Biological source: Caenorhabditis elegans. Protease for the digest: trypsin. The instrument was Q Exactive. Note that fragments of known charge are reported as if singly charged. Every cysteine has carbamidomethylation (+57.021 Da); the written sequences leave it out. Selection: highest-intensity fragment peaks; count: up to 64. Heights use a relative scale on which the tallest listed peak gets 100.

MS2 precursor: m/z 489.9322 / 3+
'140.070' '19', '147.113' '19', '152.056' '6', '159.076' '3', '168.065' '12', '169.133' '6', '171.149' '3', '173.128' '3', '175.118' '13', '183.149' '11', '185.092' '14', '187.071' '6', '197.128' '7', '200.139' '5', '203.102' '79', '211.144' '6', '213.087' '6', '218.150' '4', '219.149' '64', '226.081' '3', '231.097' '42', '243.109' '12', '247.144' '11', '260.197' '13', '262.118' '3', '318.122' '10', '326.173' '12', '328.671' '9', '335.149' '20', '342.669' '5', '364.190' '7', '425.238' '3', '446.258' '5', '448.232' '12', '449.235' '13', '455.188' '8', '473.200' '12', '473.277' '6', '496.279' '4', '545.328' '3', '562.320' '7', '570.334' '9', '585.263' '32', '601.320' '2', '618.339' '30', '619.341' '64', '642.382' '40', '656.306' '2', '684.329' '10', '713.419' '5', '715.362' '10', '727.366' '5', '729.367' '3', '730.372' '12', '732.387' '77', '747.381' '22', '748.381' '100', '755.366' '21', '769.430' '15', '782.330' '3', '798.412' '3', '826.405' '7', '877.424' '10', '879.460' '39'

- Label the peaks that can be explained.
  147.11 = y1, 218.15 = y2, 446.26 = y4, 545.33 = y5, 642.38 = y6, 713.42 = y7, 213.09 = b2, 585.26 = b5, 684.33 = b6, 342.67 = b6++, 755.37 = b7, 826.41 = b8, 200.14 = y2-H2O, 185.09 = a2, 798.41 = a8, 326.17 = PVE internal, 425.24 = PVEV internal, 496.28 = PVEVA internal

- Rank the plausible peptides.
  PDRSEVAAPVEVAK (near certain)